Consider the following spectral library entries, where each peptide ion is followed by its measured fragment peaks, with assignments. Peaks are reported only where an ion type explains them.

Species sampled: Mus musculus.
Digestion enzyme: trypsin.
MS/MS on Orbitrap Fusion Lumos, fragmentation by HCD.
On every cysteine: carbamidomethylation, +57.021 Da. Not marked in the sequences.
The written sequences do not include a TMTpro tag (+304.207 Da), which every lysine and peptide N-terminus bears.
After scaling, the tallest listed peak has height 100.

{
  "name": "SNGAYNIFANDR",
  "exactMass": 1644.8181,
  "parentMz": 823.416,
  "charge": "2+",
  "mass": [1254.590, 1140.545, 1083.515, 1024.538, 1012.486, 911.457, 849.421, 832.391, 814.901, 797.410, 735.372, 634.347, 622.294, 475.227, 392.246, 387.164, 305.214, 175.119, 158.092, 136.075, 120.081],
  "abundance": [23, 28, 12, 15, 25, 68, 15, 16, 22, 27, 11, 42, 20, 14, 13, 17, 38, 100, 12, 17, 10],
  "label": ["y11", "y10", "y9", "b7", "y8", "b6", "y7", "y7-NH3", "prec-NH3++", "b5", "y6", "b4", "y5", "y4", "b1", "y3-NH3", "tag ion", "y1", "y1-NH3", "imm Y", "imm F"]
}
Reliability: 99%